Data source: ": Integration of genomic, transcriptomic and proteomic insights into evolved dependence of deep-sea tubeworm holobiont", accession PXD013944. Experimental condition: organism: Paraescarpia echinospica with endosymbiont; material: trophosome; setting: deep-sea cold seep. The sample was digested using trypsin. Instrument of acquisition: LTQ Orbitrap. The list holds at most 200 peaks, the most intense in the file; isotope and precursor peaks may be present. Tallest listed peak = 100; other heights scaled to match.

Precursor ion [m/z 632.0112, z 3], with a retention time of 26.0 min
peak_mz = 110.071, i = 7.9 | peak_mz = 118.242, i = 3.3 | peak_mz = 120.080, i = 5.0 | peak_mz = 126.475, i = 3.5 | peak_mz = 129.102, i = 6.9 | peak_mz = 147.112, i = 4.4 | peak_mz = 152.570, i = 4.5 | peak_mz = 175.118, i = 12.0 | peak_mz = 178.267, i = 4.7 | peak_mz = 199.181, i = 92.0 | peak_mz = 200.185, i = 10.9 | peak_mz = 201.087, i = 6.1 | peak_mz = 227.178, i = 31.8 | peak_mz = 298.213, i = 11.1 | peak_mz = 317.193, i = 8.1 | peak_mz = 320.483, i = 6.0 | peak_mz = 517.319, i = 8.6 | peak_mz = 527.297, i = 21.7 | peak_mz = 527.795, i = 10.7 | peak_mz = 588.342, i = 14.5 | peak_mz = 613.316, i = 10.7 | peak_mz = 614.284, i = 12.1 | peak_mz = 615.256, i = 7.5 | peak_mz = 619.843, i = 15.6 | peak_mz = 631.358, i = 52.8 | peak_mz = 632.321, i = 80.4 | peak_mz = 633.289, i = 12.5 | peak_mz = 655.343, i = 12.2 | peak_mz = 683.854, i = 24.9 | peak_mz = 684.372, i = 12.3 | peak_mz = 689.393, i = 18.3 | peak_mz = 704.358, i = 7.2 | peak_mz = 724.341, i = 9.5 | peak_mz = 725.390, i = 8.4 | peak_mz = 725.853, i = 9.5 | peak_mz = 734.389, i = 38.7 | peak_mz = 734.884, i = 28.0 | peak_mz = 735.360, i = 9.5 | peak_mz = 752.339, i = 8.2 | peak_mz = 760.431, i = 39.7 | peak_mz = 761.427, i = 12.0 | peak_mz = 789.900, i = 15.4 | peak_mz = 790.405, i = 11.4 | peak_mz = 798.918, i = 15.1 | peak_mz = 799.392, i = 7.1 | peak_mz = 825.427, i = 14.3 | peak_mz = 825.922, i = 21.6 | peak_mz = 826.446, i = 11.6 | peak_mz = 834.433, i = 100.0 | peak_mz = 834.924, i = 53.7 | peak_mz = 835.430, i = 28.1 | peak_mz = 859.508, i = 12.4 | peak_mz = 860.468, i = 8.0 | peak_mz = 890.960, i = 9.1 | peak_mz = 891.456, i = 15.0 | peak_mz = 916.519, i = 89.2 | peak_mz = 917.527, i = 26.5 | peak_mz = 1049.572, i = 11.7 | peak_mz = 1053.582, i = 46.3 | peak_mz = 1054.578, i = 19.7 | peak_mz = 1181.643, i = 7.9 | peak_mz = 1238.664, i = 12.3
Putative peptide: IIAETGAGQHGVATATVAAR (99%)
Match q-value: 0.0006
Measured neutral mass: 1893.012 Da
Order not shown by the fragments: T16-V17
Peak assignments: 175.118 y1+ | 317.193 y3+ | 517.319 y5+ | 588.342 y6+ | 689.393 y7+ | 760.431 y8+ | 859.508 y9+ | 916.519 y10+ | 1053.582 y11+ | 527.297 y11++ | 1181.643 y12+ | 1238.664 y13+ | 619.843 y13++ | 655.343 y14++ | 683.854 y15++ | 734.389 y16++ | 798.918 y17++ | 834.433 y18++ | 890.960 y19++ | 227.178 b2+ | 298.213 b3+ | 860.468 b19++ | 725.390 y16-H2O++ | 789.900 y17-H2O++ | 825.427 y18-H2O++ | 825.922 y18-NH3++ | 199.181 a2+ | 201.087 AE internal | 110.071 immonium H | 200.185 a2+ isotope | 527.795 y11++ isotope | 734.884 y16++ isotope | 761.427 y8+ isotope | 790.405 y17-H2O++ isotope | 891.456 y19++ isotope | 917.527 y10+ isotope | 1054.578 y11+ isotope